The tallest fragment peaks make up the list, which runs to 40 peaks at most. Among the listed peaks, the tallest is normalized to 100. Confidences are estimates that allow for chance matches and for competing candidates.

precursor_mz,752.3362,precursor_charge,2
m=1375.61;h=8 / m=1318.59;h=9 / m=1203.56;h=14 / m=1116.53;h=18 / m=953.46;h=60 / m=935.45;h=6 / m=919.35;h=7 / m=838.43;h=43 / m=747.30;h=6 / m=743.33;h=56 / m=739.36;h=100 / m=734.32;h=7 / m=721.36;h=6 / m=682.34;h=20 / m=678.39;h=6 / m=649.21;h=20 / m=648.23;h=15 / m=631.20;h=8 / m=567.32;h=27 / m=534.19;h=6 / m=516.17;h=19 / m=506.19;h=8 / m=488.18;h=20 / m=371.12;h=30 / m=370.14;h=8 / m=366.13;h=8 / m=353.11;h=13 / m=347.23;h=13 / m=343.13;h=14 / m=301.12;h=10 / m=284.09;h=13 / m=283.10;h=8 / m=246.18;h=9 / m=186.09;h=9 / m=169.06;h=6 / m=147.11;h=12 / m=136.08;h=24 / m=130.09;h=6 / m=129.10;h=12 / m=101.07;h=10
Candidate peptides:
1) QGDSYDVGN[Deamidated]GYTVK (99%)
Modified residues: deamidation on N9 | Molecular formula: C64H94N16O26 | Intensity explained: 86% | Bonds covered: 12 of 13 | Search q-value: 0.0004 | Taxon: Methanococcus maripaludis
Explained peaks: 101.07 a1 | 129.10 y1-18 | 130.09 y1-17 | 136.08 imm(Y) | 147.11 y1 | 169.06 b2-17 | 186.09 b2 | 246.18 y2 | 283.10 b3-18 | 284.09 b3-17 | 301.12 b3 | 347.23 y3 | 366.13 internal-DSY | 370.14 b4-18 | 371.12 b4-17 | 534.19 b5-17 | 567.32 y5 | 648.23 b6-18 | 649.21 b6-17 | 682.34 y6 | 721.36 y7-18 | 739.36 y7 | 743.33 precursor-18^2+ | 747.30 b7-18 | 838.43 y8 | 919.35 b9-18 | 935.45 y9-18 | 953.46 y9 | 1116.53 y10 | 1203.56 y11 | 1318.59 y12 | 1375.61 y13

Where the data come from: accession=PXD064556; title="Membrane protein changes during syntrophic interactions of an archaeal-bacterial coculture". Species in the dataset: Nitratidesulfovibrio vulgaris str. Hildenborough and Methanococcus maripaludis S2. Sample details: material: whole cells; medium: CCMA medium, anaerobic, 37 °C; time: stationary phase. Digest: trypsin. Fragmentation: HCD; instrument: Orbitrap Exploris 480.